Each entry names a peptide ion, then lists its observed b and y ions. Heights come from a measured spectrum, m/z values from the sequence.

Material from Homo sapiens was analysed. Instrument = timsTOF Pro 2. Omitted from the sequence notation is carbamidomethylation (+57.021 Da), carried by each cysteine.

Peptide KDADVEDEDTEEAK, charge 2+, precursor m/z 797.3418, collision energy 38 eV
<pre>
    315.166=90 [b3]
    430.193=100 [b4]
    529.262=87 [b5]
    577.283=97 [y5]
    658.304=69 [b6]
    773.331=88 [b7]
    902.374=68 [b8]
    1164.490=25 [y10]
    1376.534=55 [b12]
</pre>

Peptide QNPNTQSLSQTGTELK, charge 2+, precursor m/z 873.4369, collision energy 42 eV
<pre>
    454.204=34 [b4]
    547.309=48 [y5]
    770.343=100 [b7]
    863.447=29 [y8]
    883.427=47 [b8]
    976.531=48 [y9]
    1063.563=14 [y10]
    1191.622=36 [y11]
    1199.565=45 [b11]
    1292.669=39 [y12]
</pre>

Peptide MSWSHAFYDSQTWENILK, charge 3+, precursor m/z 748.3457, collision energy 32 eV
<pre>
    452.250=92 [y7^2]
    487.324=77 [y4]
    505.713=69 [b8^2]
    559.796=25 [y9^2]
    563.227=87 [b9^2]
    606.743=68 [b10^2]
    616.366=26 [y5]
    617.309=41 [y10^2]
    802.446=51 [y6]
    847.356=50 [b7]
    903.493=44 [y7]
    992.420=100 [b16^2]
    1010.419=5 [b8]
    1212.478=36 [b10]
    1233.611=25 [y10]
    1340.536=57 [b11]
</pre>

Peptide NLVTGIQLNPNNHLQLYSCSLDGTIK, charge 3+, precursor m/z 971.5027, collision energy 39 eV
<pre>
    228.134=53 [b2]
    327.203=62 [b3]
    428.250=22 [b4]
    533.293=61 [y5]
    598.356=34 [b6]
    646.377=58 [y6]
    726.414=22 [b7]
    733.409=61 [y7]
    828.944=72 [b15^2]
    839.499=43 [b8]
    893.440=38 [y8]
    953.541=67 [b9]
    967.018=72 [b17^2]
    980.472=78 [y9]
    980.483=50 [y17^2]
    1037.505=100 [y18^2]
    1094.047=61 [y19^2]
    1143.535=24 [y10]
    1158.076=58 [y20^2]
    1190.608=39 [b21^2]
    1214.618=39 [y21^2]
    1243.129=59 [y22^2]
    1293.653=52 [y23^2]
</pre>

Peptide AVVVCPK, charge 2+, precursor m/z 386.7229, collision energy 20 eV
<pre>
    244.166=23 [y2]
    404.196=27 [y3]
    503.265=35 [y4]
    602.333=100 [y5]
    701.401=17 [y6]
</pre>

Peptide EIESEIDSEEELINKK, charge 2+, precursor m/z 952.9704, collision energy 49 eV
<pre>
    243.134=40 [b2]
    372.177=66 [b3]
    389.251=50 [y3]
    459.209=59 [b4]
    502.335=100 [y4]
    588.251=44 [b5]
    615.419=42 [y5]
    701.335=44 [b6]
    744.461=58 [y6]
    816.362=63 [b7]
    873.504=56 [y7]
    1002.547=25 [y8]
    1089.579=9 [y9]
    1204.606=18 [y10]
    1290.522=31 [b11]
    1317.690=18 [y11]
    1403.606=51 [b12]
    1516.690=47 [b13]
    1533.764=21 [y13]
</pre>

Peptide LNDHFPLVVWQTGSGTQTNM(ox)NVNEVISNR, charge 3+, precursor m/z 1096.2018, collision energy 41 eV
<pre>
    376.194=40 [y3]
    489.278=100 [y4]
    588.346=40 [y5]
    627.289=29 [b5]
    653.314=47 [y11^2]
    703.838=38 [y12^2]
    717.389=30 [y6]
    767.868=47 [y13^2]
    818.391=46 [y14^2]
    831.432=43 [y7]
    876.939=50 [b16^2]
    890.418=19 [y16^2]
    918.929=34 [y17^2]
    936.494=22 [b8]
    940.968=33 [b17^2]
    969.453=41 [y18^2]
    991.492=45 [b18^2]
    1033.482=32 [y19^2]
    1035.562=39 [b9]
    1044.543=70 [y9]
    1122.031=40 [b20^2]
    1126.522=44 [y20^2]
    1176.056=40 [y21^2]
    1221.641=32 [b10]
    1228.587=32 [b22^2]
    1285.608=57 [b23^2]
    1349.700=24 [b11]
    1399.664=46 [b25^2]
    1450.748=9 [b12]
</pre>

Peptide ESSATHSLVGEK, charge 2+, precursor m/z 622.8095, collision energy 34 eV
<pre>
    432.245=76 [y4]
    545.329=57 [y5]
    613.258=20 [b6]
    632.361=45 [y6]
    700.290=100 [b7]
    769.420=85 [y7]
    870.468=61 [y8]
    941.505=72 [y9]
    1028.537=71 [y10]
    1098.506=84 [b11]
    1115.569=65 [y11]
</pre>

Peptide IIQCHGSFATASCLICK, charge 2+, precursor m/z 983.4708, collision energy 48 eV
<pre>
    307.143=70 [y2]
    533.312=56 [y4]
    652.324=100 [b5]
    693.342=66 [y5]
    780.374=49 [y6]
    943.445=77 [b8]
    1014.483=59 [b9]
    1023.496=98 [y9]
    1115.530=89 [b10]
    1273.599=53 [b12]
    1451.677=21 [y13]
</pre>

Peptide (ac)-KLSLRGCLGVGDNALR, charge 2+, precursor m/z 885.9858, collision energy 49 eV
<pre>
    284.197=59 [b2]
    371.229=63 [b3]
    473.283=100 [y4]
    588.310=69 [y5]
    640.414=53 [b5]
    645.331=38 [y6]
    801.421=59 [y8]
    914.505=68 [y9]
    1298.688=44 [b12]
</pre>

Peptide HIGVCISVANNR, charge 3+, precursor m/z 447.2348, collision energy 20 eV
<pre>
    251.150=4 [b2]
    284.139=15 [b5^2]
    330.675=14 [y6^2]
    340.681=9 [b6^2]
    384.197=15 [b7^2]
    403.205=14 [y3]
    407.240=15 [b4]
    433.731=12 [b8^2]
    469.250=16 [b9^2]
    474.242=100 [y4]
    567.271=33 [b5]
    573.310=45 [y5]
    583.293=9 [b11^2]
    660.342=46 [y6]
    680.355=12 [b6]
    767.387=11 [b7]
    773.426=15 [y7]
    866.455=10 [b8]
</pre>

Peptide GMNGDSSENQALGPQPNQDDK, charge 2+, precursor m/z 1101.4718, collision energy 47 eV
<pre>
    377.167=77 [y3]
    505.225=50 [y4]
    716.321=100 [y6]
    941.432=70 [y8]
    998.454=46 [y9]
    1020.369=40 [b10]
    1091.406=97 [b11]
    1182.575=39 [y11]
</pre>

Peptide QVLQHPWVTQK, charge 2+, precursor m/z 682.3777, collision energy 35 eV
<pre>
    275.171=81 [y2]
    341.218=49 [b3]
    376.219=44 [y3]
    469.277=49 [b4]
    475.287=96 [y4]
    606.336=52 [b5]
    661.367=44 [y5]
    758.420=100 [y6]
    889.468=43 [b7]
    895.478=41 [y7]
    988.536=25 [b8]
    1023.537=23 [y8]
    1089.584=26 [b9]
    1136.621=33 [y9]
    1217.643=28 [b10]
</pre>